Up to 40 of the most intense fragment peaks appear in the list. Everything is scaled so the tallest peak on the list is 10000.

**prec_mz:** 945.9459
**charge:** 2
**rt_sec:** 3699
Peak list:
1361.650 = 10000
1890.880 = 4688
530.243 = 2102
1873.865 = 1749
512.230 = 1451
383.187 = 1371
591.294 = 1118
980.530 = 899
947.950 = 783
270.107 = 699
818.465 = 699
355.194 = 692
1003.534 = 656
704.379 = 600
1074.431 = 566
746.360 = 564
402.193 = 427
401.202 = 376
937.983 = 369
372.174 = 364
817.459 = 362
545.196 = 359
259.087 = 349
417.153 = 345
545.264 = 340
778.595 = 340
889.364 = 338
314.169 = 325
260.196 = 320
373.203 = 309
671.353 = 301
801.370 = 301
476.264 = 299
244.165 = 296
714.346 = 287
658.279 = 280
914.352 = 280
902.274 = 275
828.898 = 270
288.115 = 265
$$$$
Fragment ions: 260.196 -> y2+, 476.264 -> y4+, 591.294 -> y5+, 704.379 -> y6+, 817.459 -> y7+, 1003.534 -> y9+, 1361.650 -> y12+, 288.115 -> b3+, 401.202 -> b4+, 530.243 -> b5+, 1074.431 -> b10+, 828.898 -> y15-H2O++, 270.107 -> b3-H2O+, 383.187 -> b4-H2O+, 512.230 -> b5-H2O+, 373.203 -> a4+, 1890.880 -> precursor+, 314.169 -> internal ALE, 545.196 -> internal PM[Oxidation]NGE, 658.279 -> internal PM[Oxidation]NGEI
Proposed sequence: ESALEPM[Oxidation]NGEIIDDTLK, 99%
Mods: oxidation on M7 | Elemental formula: C79H131N19O32S | Theoretical neutral mass: 1889.8928 Da | Error: -8.2 ppm | Share of listed intensity explained: 73% | Protein: Family with sequence similarity 169 member A (FAM169A, A0A3Q1LX85) | Organism: Bos taurus

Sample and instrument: The biological material was derived from Bos taurus. The sample: strain: Holstein (donor dams); material: pooled embryos; setting: developed in vivo; time: blastocyst. Digestion: trypsin. MS/MS acquired on timsTOF Pro.